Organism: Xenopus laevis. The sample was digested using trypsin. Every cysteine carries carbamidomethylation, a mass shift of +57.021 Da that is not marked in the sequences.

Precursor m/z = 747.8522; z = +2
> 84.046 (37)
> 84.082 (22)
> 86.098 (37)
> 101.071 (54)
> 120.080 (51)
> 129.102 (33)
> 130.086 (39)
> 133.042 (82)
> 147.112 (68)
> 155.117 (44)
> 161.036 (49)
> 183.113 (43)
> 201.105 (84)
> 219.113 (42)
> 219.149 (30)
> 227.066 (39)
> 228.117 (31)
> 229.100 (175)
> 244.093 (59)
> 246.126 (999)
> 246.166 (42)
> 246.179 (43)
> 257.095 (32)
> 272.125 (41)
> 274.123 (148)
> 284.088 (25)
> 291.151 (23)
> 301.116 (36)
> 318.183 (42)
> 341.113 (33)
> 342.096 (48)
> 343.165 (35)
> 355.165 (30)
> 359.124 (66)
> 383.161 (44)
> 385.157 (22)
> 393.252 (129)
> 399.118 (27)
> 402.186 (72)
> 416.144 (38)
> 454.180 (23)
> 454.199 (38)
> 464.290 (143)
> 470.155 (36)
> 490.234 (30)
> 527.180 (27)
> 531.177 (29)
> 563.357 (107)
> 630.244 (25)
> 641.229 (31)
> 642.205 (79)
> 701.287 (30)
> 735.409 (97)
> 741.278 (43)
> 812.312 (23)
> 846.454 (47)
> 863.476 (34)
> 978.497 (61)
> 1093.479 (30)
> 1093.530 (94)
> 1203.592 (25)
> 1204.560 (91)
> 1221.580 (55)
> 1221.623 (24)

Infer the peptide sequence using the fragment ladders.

The precursor appears at m/z 747.8522 with charge 2+; its neutral mass is 1493.690 Da.

y ions, from the C-terminus, starting at water plus a proton (19.018):
y1 147.112: +128.094 = K
y2 246.179: +99.067 = V
y3 393.252: +147.073 = F
y4 464.290: +71.038 = A
y5 563.357: +99.067 = V
y7 735.409: +172.052 = a mass that would fit D + G
y8 863.476: +128.067 = Q
y9 978.497: +115.021 = D
y10 1093.530: +115.033 = D
y11 1221.580: +128.050 = Q
From the last y ion up to MH+: 273.12 = a mass that would fit C(+57.02) + L/I, or S + W

The b ladder begins at 1.007 (a proton) and is read from the N-terminus:
b2 274.123: +273.116 = a mass that would fit C(+57.02) + L/I, or S + W
b3 402.186: +128.063 = Q

Reading, N- to C-terminus: <gap 273.116>QDDQ<gap 172.052>VAFVK (unresolved stretches are given as masses).

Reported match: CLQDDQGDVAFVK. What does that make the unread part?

Gap 273.116 -> C(+57.02)L (273.115)
Gap 172.052 -> GD (172.048)
The whole peptide comes to 1493.682 Da, against 1493.690 measured.

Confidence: 0.99
Identified fragments:
147.112  y1
246.179  y2
393.252  y3
464.290  y4
563.357  y5
735.409  y7
863.476  y8
978.497  y9
1093.530  y10
1221.580  y11
274.123  b2
402.186  b3
129.102  y1-H2O
130.086  y1-NH3
846.454  y8-NH3
1203.592  y11-H2O
1204.560  y11-NH3
385.157  b3-NH3
133.042  a1
246.126  a2
219.113  int(AF)
244.093  int(QD)
272.125  int(GDV)
301.116  int(DQG)
318.183  int(VAF)
343.165  int(GDVA)
359.124  int(QDD)
416.144  int(DDQG)
84.046  imm Q-NH3
84.082  imm K-NH3
86.098  imm L/I
101.071  imm Q
120.080  imm F